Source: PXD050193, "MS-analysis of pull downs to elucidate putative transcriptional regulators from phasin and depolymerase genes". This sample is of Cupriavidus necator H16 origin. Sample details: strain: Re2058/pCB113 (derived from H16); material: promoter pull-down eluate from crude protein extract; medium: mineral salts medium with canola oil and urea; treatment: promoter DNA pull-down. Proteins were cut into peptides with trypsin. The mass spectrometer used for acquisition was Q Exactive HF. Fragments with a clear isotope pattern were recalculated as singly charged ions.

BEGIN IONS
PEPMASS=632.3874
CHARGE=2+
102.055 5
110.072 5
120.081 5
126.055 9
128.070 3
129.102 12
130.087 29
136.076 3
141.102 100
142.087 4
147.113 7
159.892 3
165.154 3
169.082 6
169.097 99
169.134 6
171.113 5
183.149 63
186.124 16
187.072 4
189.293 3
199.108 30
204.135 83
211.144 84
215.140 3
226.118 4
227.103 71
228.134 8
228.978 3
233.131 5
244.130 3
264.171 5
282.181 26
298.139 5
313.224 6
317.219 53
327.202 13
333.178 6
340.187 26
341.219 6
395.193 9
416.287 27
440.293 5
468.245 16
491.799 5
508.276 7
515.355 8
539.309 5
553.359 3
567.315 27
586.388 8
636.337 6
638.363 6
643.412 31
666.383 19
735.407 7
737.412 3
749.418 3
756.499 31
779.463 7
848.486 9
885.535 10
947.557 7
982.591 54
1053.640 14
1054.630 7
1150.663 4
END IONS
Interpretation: no reliable match
Precursor neutral mass: 1262.760 Da